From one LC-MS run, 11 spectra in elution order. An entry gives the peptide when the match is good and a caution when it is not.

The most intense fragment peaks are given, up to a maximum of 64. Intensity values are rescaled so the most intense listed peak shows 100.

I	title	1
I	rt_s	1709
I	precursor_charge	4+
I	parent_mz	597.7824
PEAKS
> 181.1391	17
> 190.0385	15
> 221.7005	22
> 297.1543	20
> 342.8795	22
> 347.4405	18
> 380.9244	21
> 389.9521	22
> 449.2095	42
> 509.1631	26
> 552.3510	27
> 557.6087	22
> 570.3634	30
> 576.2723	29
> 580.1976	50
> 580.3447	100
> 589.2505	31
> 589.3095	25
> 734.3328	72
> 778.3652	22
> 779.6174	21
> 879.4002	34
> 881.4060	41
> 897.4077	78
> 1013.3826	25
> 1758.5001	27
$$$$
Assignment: HHGIMIGMGQKDSYVGDEAQSK
Certainty: 0.60
Also possible: none
Labelled peaks: 576.2723 b5 | 734.3328 y7 | 778.3652 b14++

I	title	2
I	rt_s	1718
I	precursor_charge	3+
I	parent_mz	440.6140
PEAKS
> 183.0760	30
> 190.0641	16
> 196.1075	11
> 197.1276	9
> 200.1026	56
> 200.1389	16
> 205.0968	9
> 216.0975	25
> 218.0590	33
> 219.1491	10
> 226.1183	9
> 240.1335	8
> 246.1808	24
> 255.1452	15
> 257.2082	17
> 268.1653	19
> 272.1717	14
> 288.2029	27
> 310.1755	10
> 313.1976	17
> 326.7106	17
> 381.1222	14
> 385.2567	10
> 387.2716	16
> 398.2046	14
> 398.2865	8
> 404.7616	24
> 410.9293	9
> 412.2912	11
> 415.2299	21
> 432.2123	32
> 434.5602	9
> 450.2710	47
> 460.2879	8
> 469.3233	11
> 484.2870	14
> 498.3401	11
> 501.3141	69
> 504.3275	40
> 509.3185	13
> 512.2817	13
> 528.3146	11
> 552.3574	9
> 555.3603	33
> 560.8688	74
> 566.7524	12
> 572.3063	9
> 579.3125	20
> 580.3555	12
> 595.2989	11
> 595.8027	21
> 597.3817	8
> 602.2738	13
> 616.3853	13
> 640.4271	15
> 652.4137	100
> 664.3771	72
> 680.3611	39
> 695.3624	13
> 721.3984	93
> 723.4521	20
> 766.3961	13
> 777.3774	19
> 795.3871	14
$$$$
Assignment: RAQLKAPGILPR
Certainty: 0.95
Also possible: none
Molecular formula: C59H106N20O14; Share of listed intensity explained: 17%; Bonds covered: 6 of 11; Organism: Chaetomium thermophilum
Labelled peaks: 255.1452 y2-NH3 | 272.1717 y2 | 326.7106 y6++ | 385.2567 y3 | 498.3401 y4 | 555.3603 y5 | 580.3555 b5-NH3 | 597.3817 b5 | 652.4137 y6 | 723.4521 y7

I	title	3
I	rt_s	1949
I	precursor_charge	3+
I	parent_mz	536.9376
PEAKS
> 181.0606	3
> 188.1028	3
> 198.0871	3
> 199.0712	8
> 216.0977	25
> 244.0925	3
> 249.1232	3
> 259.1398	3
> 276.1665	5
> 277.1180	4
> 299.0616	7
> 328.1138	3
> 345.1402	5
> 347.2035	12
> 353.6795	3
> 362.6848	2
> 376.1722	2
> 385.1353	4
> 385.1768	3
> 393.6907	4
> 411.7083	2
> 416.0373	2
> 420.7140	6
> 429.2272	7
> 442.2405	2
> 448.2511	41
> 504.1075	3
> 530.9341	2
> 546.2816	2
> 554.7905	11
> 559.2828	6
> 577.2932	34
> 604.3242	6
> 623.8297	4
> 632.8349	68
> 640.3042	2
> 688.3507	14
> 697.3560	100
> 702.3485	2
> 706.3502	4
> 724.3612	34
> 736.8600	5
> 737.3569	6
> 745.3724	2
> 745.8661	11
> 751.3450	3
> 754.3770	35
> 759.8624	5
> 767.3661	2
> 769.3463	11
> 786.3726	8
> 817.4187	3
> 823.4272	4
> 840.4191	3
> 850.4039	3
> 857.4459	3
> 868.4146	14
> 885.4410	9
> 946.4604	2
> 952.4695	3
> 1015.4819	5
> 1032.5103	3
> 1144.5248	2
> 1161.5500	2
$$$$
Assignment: TNEGVREVFETATR
Certainty: 0.99
Also possible: none
Molecular formula: C67H109N21O25; Share of listed intensity explained: 89%; Bonds covered: 12 of 13; Organism: Chaetomium thermophilum
Labelled peaks: 188.1028 a2 | 198.0871 b2-H2O | 199.0712 b2-NH3 | 216.0977 b2 | 244.0925 internal NE | 249.1232 internal FE-CO | 259.1398 y2-NH3 | 276.1665 y2 | 277.1180 internal FE | 328.1138 b3-NH3 | 345.1402 b3 | 347.2035 y3 | 353.6795 y6-H2O++ | 362.6848 y6++ | 385.1353 b4-NH3 | 385.1768 b7-NH3++ | 393.6907 b7++ | 442.2405 internal EGVR | 448.2511 y4 | 530.9341 precursor-H2O+++ | 546.2816 y9-NH3++ | 554.7905 y9++ | 559.2828 y5-H2O | 577.2932 y5 | 604.3242 y10++ | 623.8297 y11-H2O++ | 632.8349 y11++ | 640.3042 b6-NH3 | 688.3507 y12-H2O++ | 697.3560 y12++ | 706.3502 y6-H2O | 724.3612 y6 | 745.3724 y13-H2O++ | 745.8661 y13-NH3++ | 754.3770 y13++ | 769.3463 b7-NH3 | 786.3726 b7 | 823.4272 y7 | 857.4459 a8 | 868.4146 b8-NH3 | 885.4410 b8 | 952.4695 y8 | 1015.4819 b9-NH3 | 1032.5103 b9 | 1144.5248 b10-NH3 | 1161.5500 b10

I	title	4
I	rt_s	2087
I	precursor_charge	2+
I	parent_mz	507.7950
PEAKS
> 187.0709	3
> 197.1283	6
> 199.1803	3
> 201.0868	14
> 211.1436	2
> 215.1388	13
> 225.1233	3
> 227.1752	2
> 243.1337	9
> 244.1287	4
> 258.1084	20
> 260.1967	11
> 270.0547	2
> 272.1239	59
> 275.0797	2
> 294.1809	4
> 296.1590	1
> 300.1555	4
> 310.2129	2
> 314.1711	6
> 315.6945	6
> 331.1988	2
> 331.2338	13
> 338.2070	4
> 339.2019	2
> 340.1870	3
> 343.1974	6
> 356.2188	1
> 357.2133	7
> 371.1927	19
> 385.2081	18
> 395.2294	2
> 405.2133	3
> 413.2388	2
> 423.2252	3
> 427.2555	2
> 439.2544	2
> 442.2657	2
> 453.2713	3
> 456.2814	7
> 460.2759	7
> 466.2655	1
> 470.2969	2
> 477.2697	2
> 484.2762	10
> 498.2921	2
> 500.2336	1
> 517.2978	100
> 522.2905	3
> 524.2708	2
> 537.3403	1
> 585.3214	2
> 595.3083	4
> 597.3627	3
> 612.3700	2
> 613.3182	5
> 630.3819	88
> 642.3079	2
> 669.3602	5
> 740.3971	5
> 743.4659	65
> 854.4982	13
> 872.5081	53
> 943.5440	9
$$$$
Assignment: AAELIGEAIK
Certainty: 0.99
Also possible: none
Molecular formula: C45H79N11O15; Share of listed intensity explained: 86%; Bonds covered: 8 of 9; Organism: Chaetomium thermophilum
Labelled peaks: 187.0709 internal GE | 199.1803 internal LI-CO | 201.0868 internal AE | 215.1388 internal EL-CO | 225.1233 internal EL-H2O | 227.1752 internal LI | 243.1337 internal EL | 244.1287 a3 | 258.1084 internal GEA | 260.1967 y2 | 272.1239 b3 | 296.1590 internal AEL-H2O | 300.1555 internal IGE | 314.1711 internal AEL | 315.6945 y6++ | 331.2338 y3 | 338.2070 internal ELI-H2O | 356.2188 internal ELI | 357.2133 a4 | 371.1927 internal IGEA | 385.2081 b4 | 413.2388 internal ELIG | 427.2555 internal AELI | 442.2657 y4-H2O | 460.2759 y4 | 470.2969 a5 | 498.2921 b5 | 517.2978 y5 | 612.3700 y6-H2O | 630.3819 y6 | 743.4659 y7 | 854.4982 y8-H2O | 872.5081 y8 | 943.5440 y9

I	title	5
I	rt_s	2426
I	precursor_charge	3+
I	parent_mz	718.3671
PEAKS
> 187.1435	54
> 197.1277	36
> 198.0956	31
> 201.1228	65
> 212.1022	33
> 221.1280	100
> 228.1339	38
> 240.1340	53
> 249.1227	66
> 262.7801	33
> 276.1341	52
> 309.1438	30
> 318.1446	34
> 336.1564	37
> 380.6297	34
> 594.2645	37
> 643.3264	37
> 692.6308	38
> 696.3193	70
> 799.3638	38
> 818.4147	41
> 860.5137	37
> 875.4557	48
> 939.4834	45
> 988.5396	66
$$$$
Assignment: FQEIGEAYQVLSNEELRK
Certainty: 0.60
Also possible: none
Labelled peaks: 276.1341 b2 | 818.4147 y14++ | 875.4557 y7 | 939.4834 y16++ | 988.5396 y8

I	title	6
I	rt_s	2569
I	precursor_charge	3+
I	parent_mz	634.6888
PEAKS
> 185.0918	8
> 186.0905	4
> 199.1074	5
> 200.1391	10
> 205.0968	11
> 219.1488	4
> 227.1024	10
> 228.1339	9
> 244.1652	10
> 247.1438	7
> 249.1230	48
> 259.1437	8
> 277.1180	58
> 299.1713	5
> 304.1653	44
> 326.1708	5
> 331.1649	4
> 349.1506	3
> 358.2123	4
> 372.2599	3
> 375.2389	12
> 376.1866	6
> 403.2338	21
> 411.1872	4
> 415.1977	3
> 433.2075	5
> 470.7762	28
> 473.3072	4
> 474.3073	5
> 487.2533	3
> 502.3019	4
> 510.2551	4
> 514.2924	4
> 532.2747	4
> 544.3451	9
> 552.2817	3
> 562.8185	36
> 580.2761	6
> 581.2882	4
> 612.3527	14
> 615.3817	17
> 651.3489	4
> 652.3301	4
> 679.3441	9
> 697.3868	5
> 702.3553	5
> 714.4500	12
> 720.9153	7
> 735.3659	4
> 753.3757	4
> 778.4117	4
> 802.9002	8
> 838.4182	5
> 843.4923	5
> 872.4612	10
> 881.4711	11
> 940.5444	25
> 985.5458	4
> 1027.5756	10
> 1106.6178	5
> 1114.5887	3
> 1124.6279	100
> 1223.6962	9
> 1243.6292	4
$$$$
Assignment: no reliable match

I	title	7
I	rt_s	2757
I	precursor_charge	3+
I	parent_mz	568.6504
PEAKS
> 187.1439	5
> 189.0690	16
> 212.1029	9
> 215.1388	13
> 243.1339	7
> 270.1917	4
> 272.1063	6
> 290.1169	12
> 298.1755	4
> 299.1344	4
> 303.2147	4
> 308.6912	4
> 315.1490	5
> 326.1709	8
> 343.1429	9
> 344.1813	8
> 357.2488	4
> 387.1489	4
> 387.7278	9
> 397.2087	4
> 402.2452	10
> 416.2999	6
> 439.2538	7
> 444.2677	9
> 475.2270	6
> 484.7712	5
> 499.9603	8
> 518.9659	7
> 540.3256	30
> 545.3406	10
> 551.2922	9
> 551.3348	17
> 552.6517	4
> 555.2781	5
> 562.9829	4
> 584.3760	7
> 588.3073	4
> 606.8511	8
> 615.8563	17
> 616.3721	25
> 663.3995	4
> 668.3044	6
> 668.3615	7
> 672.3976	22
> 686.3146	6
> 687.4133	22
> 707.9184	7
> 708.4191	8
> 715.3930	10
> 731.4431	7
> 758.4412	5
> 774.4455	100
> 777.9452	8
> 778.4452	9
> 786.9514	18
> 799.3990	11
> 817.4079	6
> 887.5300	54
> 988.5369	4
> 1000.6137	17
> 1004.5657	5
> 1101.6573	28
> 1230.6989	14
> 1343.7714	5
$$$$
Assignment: MGTALETLISAAEIKR
Certainty: 0.99
Also possible: none
Molecular formula: C73H130N20O24S; Share of listed intensity explained: 74%; Bonds covered: 14 of 15; Organism: Chaetomium thermophilum
Labelled peaks: 187.1439 internal TL-CO | 189.0690 b2 | 215.1388 internal TL | 243.1339 internal LE | 272.1063 b3-H2O | 290.1169 b3 | 303.2147 y2 | 308.6912 y5++ | 326.1709 internal LET-H2O | 343.1429 b4-H2O | 344.1813 internal LET | 387.7278 y7++ | 416.2999 y3 | 444.2677 y8++ | 545.3406 y4 | 551.3348 y10++ | 606.8511 y11-H2O++ | 615.8563 y11++ | 616.3721 y5 | 663.3995 y12-H2O++ | 672.3976 y12++ | 686.3146 b7-H2O | 687.4133 y6 | 707.9184 y13++ | 708.4191 y13++ 13C | 758.4412 y14++ | 774.4455 y7 | 777.9452 y15-H2O++ | 778.4452 y15-NH3++ | 786.9514 y15++ | 799.3990 b8-H2O | 817.4079 b8 | 887.5300 y8 | 1000.6137 y9 | 1101.6573 y10 | 1230.6989 y11

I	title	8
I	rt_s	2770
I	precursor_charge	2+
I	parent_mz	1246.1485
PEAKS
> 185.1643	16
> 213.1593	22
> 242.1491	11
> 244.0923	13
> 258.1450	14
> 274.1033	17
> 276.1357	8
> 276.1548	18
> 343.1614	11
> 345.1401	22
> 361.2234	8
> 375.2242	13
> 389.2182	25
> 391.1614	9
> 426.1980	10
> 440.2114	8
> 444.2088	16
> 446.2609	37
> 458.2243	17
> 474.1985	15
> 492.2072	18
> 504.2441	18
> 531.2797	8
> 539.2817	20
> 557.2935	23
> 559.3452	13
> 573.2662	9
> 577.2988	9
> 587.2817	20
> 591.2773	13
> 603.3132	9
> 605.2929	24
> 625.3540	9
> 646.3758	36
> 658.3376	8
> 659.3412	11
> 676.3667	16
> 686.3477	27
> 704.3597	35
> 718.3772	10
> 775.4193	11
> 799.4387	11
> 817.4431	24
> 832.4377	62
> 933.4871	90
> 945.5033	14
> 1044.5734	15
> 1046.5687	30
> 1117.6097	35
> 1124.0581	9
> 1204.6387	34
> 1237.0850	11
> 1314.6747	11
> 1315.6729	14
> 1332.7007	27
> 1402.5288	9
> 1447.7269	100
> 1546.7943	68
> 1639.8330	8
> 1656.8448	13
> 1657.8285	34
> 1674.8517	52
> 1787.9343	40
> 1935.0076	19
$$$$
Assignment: IVTDGAFLQVDQSAITGESLAVEK
Certainty: 0.99
Also possible: none
Molecular formula: C109H179N27O39; Share of listed intensity explained: 80%; Bonds covered: 18 of 23; Organism: Chaetomium thermophilum
Labelled peaks: 185.1643 a2 | 213.1593 b2 | 242.1491 internal LQ | 244.0923 internal DQ | 258.1450 y2-H2O | 274.1033 internal TDG | 276.1357 internal GAF | 276.1548 y2 | 343.1614 internal QVD | 345.1401 internal TDGA | 375.2242 y3 | 389.2182 internal FLQ | 391.1614 internal DGAF | 446.2609 y4 | 539.2817 b6-H2O | 557.2935 b6 | 559.3452 y5 | 646.3758 y6 | 658.3376 y13-NH3++ | 676.3667 a7 | 686.3477 b7-H2O | 704.3597 b7 | 775.4193 y7 | 799.4387 b8-H2O | 817.4431 b8 | 832.4377 y8 | 933.4871 y9 | 945.5033 b9 | 1044.5734 b10 | 1046.5687 y10 | 1117.6097 y11 | 1204.6387 y12 | 1315.6729 y13-NH3 | 1332.7007 y13 | 1447.7269 y14 | 1546.7943 y15 | 1656.8448 y16-H2O | 1657.8285 y16-NH3 | 1674.8517 y16 | 1787.9343 y17 | 1935.0076 y18

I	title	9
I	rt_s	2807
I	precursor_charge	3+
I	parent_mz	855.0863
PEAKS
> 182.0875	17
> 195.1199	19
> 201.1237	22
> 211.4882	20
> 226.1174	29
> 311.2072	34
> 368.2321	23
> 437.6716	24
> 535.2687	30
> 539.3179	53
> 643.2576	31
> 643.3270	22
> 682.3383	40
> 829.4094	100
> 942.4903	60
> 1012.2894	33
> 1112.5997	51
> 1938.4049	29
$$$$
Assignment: ISTEEAKAYAEEEGLLFFETSAK
Certainty: 0.90
Also possible: none
Molecular formula: C115H175N25O41; Share of listed intensity explained: 47%; Bonds covered: 6 of 22; Organism: Chaetomium thermophilum
Labelled peaks: 201.1237 b2 | 535.2687 y5 | 682.3383 y6 | 829.4094 y7 | 942.4903 y8 | 1112.5997 y10

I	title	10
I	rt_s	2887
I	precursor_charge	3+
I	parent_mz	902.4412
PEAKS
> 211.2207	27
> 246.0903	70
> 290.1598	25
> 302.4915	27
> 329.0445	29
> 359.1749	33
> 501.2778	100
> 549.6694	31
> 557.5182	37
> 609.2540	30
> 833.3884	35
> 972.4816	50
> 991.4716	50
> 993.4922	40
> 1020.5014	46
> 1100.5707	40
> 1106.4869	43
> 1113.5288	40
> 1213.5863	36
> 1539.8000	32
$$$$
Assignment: NMITGAAAMDGAIIVVAASDGQM(ox)PQTR
Certainty: 0.60
Also possible: none
Labelled peaks: 246.0903 b2 | 359.1749 b3 | 501.2778 y4 | 833.3884 y7 | 1106.4869 y10 | 1113.5288 y11-CH4SO

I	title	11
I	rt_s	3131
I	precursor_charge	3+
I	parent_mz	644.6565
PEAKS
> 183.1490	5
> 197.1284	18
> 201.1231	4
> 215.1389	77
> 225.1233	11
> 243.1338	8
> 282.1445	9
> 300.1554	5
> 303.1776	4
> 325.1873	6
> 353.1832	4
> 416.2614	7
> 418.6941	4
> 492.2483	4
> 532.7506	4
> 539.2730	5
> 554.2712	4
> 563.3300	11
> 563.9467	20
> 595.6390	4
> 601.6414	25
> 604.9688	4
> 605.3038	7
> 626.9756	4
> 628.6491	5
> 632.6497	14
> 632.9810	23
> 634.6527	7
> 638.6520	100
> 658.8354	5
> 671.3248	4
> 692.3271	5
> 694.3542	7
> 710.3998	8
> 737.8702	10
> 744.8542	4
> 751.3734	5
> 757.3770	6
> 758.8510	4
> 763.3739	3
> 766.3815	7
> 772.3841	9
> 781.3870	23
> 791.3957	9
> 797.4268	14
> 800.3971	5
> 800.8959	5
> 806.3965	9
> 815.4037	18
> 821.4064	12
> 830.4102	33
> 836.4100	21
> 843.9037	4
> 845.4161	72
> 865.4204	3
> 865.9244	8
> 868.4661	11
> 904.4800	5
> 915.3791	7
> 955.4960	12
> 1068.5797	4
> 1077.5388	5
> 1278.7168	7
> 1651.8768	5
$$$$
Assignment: no confident match

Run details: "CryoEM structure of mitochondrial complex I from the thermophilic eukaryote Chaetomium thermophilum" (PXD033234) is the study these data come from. Organism(s): Thermochaetoides thermophila. Purified complex I reduced with TCEP, alkylated with IAA, digested on S-Trap, C18 desalted; nanoLC on 50 cm C18 column, 45 min gradient, Orbitrap Fusion Lumos data-dependent HCD. Sample conditions: material: purified mitochondrial complex I. Proteolysis: trypsin. The peptide ions were fragmented by HCD; the mass spectrometer was Orbitrap Fusion Lumos.